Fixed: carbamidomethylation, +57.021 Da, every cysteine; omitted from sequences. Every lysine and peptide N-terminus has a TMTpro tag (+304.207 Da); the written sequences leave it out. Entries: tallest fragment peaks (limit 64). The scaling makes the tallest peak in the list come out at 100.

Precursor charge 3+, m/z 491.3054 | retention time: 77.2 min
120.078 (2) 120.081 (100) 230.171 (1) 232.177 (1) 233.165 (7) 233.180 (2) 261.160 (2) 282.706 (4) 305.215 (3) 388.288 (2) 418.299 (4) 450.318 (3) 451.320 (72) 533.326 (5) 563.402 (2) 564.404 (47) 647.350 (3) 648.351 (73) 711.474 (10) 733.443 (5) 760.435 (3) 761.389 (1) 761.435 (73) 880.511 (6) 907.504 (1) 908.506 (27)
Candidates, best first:
* LDDLFLK, 99%
PTMs: only the fixed ones; Precursor error: +0.0 ppm; Intensity explained: 95%; Protein match: Leucine-rich PPR motif-containing protein, mitochondrial (Lrpprc, Q6PB66); Organism: Mus musculus; Measured neutral mass: 1470.894 Da
Fragment matches: 120.081 = imm(F), 648.351 = b3, 761.435 = b4, 451.320 = y1, 564.404 = y2, 908.506 = b5, 711.474 = y3, 233.165 = internal LF-CO, 880.511 = a5, 733.443 = a4, 533.326 = b2, 282.706 = y2++, 418.299 = b1, 305.215 = whole tag, 261.160 = internal LF

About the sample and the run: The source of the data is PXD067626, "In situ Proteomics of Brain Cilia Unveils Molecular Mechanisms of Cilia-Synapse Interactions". Sample origin: Mus musculus. The sample: extract: streptavidin-enriched biotinylated proteins; fraction: fraction 7. Protein digestion was performed with trypsin. Precursor fragmentation: HCD.